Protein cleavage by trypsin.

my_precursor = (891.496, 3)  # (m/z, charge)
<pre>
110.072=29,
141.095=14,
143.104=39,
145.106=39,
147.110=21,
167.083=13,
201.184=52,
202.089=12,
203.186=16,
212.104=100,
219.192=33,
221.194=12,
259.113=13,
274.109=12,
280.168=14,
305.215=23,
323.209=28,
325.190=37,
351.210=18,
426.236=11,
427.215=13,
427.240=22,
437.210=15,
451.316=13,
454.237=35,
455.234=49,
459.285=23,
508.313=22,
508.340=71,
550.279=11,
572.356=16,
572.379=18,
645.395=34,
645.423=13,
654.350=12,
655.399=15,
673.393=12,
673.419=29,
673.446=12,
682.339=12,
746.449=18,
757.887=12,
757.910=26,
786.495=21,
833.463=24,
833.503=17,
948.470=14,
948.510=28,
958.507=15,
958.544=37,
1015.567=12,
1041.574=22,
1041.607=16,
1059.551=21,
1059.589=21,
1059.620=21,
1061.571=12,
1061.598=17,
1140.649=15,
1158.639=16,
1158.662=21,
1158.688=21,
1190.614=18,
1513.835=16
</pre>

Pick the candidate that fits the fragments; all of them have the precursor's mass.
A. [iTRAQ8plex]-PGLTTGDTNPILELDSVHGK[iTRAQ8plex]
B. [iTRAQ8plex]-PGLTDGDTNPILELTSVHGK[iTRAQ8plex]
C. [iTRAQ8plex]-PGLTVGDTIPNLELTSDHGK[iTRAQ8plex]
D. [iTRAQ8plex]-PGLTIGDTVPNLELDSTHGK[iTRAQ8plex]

Option: D; peptide: [iTRAQ8plex]-PGLTIGDTVPNLELDSTHGK[iTRAQ8plex]. b and y ions matched to peaks: 8 for A, 7 for B, 12 for C and 17 for D.

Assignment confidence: high
Fragment ions: 451.316 [y1], 508.340 [y2], 645.395 [y3], 323.209 [y3++], 746.449 [y4], 833.463 [y5], 948.510 [y6], 1061.598 [y7], 1190.614 [y8], 757.910 [y11++], 459.285 [b2], 572.379 [b3], 673.419 [b4], 786.495 [b5], 958.544 [b7], 1059.589 [b8], 1158.662 [b9], 655.399 [b4-H2O], 1041.574 [b8-H2O], 1140.649 [b9-H2O], 645.423 [a4], 682.339 [internal PNLELD], 110.072 [imm(H)]